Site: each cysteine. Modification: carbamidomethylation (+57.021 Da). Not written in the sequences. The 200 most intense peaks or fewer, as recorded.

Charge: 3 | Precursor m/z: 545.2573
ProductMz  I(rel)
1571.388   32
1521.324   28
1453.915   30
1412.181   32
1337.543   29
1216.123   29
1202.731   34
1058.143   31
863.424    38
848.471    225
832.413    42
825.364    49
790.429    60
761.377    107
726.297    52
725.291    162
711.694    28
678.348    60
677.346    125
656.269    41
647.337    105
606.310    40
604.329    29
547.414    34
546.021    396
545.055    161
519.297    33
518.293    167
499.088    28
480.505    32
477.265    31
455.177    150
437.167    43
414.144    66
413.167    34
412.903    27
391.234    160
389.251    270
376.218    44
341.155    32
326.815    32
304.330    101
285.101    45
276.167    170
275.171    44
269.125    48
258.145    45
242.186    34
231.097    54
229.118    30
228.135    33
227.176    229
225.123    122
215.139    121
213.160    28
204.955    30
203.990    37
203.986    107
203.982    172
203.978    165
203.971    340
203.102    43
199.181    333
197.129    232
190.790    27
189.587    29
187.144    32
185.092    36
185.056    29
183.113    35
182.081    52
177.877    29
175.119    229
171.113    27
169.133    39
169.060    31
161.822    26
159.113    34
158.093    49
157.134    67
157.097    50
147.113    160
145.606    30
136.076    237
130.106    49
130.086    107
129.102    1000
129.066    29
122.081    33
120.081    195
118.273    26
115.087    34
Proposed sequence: ELDDVTEANEELTR (confident, 99%)
PTMs: none
Molecular formula: C66H108N18O30
Precursor mass error: +1.3 ppm
Backbone bonds with an ion: 7 of 13
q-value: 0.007
Order taken from the database: E1-E7
Assignments: 175.119: y1; 276.167: y2; 389.251: y3; 518.293: y4; 647.337: y5; 761.377: y6; 832.413: y7; 158.093: y1-NH3; 225.123: b2-H2O; 455.177: b4-H2O; 215.139: a2; 519.297: y4 iso1

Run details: The digesting enzyme was trypsin. Analysis was carried out on Q Exactive.